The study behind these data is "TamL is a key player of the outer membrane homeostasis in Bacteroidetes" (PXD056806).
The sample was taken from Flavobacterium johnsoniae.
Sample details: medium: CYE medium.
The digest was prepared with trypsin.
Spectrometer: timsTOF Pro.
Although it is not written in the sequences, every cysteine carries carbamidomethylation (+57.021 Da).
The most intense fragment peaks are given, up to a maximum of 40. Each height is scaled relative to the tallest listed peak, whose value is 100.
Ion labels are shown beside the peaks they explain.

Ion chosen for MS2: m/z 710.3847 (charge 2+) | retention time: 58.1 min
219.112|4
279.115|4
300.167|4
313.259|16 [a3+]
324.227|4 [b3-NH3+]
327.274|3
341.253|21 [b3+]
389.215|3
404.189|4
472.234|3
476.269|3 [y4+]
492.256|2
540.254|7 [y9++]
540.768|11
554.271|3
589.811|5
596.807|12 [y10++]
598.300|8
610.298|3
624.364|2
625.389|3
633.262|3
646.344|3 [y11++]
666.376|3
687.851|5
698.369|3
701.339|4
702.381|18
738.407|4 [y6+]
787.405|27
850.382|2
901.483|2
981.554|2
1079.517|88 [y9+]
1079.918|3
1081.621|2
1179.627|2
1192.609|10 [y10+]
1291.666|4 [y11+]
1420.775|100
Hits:
  KVLPEDVYAVMR (90%)
Modified residues: none | Chemical formula: C64H106N16O18S | Calculated mass: 1418.7592 Da | Explained intensity: 42% | Bond coverage: 5 of 11 | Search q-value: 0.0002